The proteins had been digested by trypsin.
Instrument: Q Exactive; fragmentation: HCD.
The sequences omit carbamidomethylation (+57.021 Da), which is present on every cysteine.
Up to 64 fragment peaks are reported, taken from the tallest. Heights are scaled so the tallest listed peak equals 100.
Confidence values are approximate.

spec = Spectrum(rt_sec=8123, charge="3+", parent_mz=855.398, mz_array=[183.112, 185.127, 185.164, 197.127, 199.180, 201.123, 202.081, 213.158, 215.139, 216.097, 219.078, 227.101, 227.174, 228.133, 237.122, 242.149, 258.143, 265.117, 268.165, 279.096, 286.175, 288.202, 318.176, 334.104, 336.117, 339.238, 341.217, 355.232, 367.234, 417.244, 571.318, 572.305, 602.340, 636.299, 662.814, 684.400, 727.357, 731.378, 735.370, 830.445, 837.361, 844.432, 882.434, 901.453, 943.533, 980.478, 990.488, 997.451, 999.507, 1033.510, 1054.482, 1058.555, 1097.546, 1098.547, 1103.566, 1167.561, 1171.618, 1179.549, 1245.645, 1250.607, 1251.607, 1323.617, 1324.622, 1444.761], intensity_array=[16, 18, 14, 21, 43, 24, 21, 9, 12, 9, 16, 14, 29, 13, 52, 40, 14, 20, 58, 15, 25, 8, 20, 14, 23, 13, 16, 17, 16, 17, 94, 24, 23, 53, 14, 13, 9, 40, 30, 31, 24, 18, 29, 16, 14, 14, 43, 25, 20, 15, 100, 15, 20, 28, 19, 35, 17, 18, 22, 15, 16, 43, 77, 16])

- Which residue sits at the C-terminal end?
  K = lysine.

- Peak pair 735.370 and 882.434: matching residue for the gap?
  The residue mass of phenylalanine (F) is 147.068, which matches the gap of 147.064.

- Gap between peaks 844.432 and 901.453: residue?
  The step is 57.021; glycine (G) has residue mass 57.021 and matches it.

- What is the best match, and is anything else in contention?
  ILQSSSEVGYDAM[+15.9949]LGDFVNM[+15.9949]VEK, probability 99%

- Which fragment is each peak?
  199.180 a2, 227.174 b2, 258.143 y2-H2O, 334.104 DAM[+15.9949] internal, 336.117 GYD internal, 355.232 b3, 572.305 y5-CH4SO, 636.299 y5, 727.357 b7-H2O, 735.370 y6, 844.432 b8, 882.434 y7, 901.453 b9, 990.488 y9-CH4SO, 997.451 y8, 1054.482 y9, 1103.566 y10-CH4SO, 1167.561 y10, 1179.549 b11, 1250.607 y11-CH4SO, 1251.607 y11-CH4SO isotope